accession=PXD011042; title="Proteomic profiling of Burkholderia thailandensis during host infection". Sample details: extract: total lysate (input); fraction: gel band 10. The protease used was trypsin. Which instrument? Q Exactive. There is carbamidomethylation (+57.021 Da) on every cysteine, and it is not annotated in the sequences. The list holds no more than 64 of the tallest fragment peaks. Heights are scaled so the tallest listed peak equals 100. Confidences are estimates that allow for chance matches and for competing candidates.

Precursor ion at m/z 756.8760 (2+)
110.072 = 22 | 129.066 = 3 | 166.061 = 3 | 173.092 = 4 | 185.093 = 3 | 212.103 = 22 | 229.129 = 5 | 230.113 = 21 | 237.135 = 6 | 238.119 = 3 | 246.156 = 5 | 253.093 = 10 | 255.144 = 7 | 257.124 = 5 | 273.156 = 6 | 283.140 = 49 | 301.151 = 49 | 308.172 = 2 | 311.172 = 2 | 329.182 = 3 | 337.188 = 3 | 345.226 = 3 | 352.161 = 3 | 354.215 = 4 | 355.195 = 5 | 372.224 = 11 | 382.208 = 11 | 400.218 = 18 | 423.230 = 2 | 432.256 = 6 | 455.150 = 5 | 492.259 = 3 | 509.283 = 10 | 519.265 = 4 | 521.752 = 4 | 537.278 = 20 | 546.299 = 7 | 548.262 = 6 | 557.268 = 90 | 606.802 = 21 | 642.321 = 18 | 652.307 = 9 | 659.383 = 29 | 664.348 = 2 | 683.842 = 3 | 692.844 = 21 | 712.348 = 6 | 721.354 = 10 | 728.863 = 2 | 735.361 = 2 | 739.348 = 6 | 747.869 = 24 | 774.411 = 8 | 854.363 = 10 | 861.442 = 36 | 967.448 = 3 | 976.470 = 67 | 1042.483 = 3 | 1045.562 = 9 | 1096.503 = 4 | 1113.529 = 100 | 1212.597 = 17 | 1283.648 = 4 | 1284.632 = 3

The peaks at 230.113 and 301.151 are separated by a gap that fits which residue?
The match is alanine (A): gap 71.038, residue mass 71.037.

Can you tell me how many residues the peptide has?
Its length is 15 residues.

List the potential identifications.
GATAVHDSDLNSVRA 99%

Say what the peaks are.
1113.529 -> y10; 557.268 -> y10 2+; 976.470 -> y9; 283.140 -> b4-H2O; 301.151 -> b4; 861.442 -> y8; 659.383 -> y6; 747.869 -> p-H2O 2+; 212.103 -> b3-H2O; 110.072 -> imm H; 692.844 -> y13 2+; 230.113 -> b3; 606.802 -> y11 2+; 537.278 -> b6; 400.218 -> b5; 642.321 -> y12 2+; 1212.597 -> y11; 382.208 -> b5-H2O; 372.224 -> a5; 854.363 -> b9; 253.093 -> internal HD; 509.283 -> a6; 652.307 -> b7; 774.411 -> y7; 546.299 -> y5; 432.256 -> y4; 712.348 -> b14 2+; 548.262 -> y10-H2O 2+; 273.156 -> a4; 237.135 -> internal VH; 246.156 -> y2; 229.129 -> y2-NH3; 455.150 -> internal HDSD; 519.265 -> b6-H2O; 173.092 -> internal AT; 1096.503 -> y10-NH3; 345.226 -> y3; 683.842 -> y13-H2O 2+; 129.066 -> b2; 967.448 -> b10; 352.161 -> internal VHD; 308.172 -> internal AVH

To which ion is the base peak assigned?
m/z 1113.529 is assigned as y10, that is, the last 10 residues (HDSDLNSVRA), charge 1+.